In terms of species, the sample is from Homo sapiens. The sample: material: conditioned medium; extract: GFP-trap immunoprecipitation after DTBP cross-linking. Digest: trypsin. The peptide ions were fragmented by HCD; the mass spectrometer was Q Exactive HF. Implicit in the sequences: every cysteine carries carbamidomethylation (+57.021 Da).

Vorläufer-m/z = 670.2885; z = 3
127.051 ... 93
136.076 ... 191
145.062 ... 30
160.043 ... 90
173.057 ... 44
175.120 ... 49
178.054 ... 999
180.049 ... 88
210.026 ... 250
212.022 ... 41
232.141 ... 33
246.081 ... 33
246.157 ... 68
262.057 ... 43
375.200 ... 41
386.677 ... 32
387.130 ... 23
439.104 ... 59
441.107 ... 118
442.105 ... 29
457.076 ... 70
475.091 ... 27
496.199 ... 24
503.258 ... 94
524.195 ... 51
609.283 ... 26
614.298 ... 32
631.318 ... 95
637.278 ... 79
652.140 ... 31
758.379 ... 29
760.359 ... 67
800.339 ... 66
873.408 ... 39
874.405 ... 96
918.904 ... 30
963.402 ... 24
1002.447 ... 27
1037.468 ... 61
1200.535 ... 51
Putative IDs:
1. GDPECH(+15.99)LFYNEQQEAR, probability 30%
2. GDP(+15.99)ECHLFYNEQQEAR, probability 30%
Peak assignments, assuming the first:
127.051 ... 93 <?>
136.076 ... 191 <immonium Y>
145.062 ... 30 <a2>
160.043 ... 90 <?>
173.057 ... 44 <b2>
175.120 ... 49 <y1>
178.054 ... 999 <?>
180.049 ... 88 <?>
210.026 ... 250 <?>
212.022 ... 41 <?>
232.141 ... 33 <?>
246.081 ... 33 <?>
246.157 ... 68 <y2>
262.057 ... 43 <?>
375.200 ... 41 <y3>
386.677 ... 32 <?>
387.130 ... 23 <?>
439.104 ... 59 <?>
441.107 ... 118 <?>
442.105 ... 29 <?>
457.076 ... 70 <?>
475.091 ... 27 <?>
496.199 ... 24 <?>
503.258 ... 94 <y4>
524.195 ... 51 <?>
609.283 ... 26 <?>
614.298 ... 32 <?>
631.318 ... 95 <y5>
637.278 ... 79 <?>
652.140 ... 31 <?>
758.379 ... 29 <?>
760.359 ... 67 <y6>
800.339 ... 66 <internal PECH(+15.99)LF>
873.408 ... 39 <?>
874.405 ... 96 <y7>
918.904 ... 30 <y14²⁺>
963.402 ... 24 <?>
1002.447 ... 27 <?>
1037.468 ... 61 <y8>
1200.535 ... 51 <?>